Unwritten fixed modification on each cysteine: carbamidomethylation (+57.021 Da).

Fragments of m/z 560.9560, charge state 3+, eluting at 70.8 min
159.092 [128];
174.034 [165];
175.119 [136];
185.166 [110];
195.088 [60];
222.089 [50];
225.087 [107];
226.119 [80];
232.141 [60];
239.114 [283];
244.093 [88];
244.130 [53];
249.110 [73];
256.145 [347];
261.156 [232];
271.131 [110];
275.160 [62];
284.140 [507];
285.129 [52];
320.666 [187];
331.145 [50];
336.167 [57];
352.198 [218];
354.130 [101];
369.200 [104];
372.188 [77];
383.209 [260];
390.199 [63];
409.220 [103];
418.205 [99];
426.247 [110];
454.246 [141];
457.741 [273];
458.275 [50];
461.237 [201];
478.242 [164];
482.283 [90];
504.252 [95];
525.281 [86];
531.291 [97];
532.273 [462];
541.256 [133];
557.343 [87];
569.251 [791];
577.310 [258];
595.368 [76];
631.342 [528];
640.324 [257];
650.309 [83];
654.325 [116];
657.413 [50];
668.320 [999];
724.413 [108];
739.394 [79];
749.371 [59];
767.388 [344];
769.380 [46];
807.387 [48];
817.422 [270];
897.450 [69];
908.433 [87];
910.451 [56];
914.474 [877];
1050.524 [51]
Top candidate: THLGCVVPWVAAENK
Posterior probability: 99%
Modified residues: only the fixed ones; Elemental formula: C75H117N21O21S; Precursor error: +0.5 ppm; Explained intensity: 74%; Bonds covered: 12 of 14; Protein: Cytochrome b6-f complex iron-sulfur subunit, chloroplastic (petC, P49728); Protein positions: 135-149; Protein's organism: Chlamydomonas reinhardtii
Assigned peaks: 159.092 [W immonium], 239.114 [b2], 244.093 [int(EN)], 244.130 [y2-NH3], 256.145 [int(PW-CO)], 261.156 [y2], 284.140 [int(PW)], 285.129 [b5++], 331.145 [int(LGC)], 352.198 [b3], 372.188 [y3-H2O], 383.209 [int(VPW)], 390.199 [y3], 409.220 [b4], 454.246 [int(PWVA)], 457.741 [y8++], 461.237 [y4], 525.281 [int(PWVAA)], 532.273 [y5], 541.256 [a5], 569.251 [b5], 631.342 [y6], 640.324 [a6], 650.309 [b6-H2O], 654.325 [int(PWVAAE)], 668.320 [b6], 739.394 [a7], 749.371 [b7-H2O], 767.388 [b7], 817.422 [y7], 897.450 [y8-NH3], 914.474 [y8], 1050.524 [b9]

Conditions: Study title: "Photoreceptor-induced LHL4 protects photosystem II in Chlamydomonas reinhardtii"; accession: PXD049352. The sample under study is from Chlamydomonas reinhardtii. Peptides were produced with trypsin as the protease. Measured on Orbitrap Exploris 480.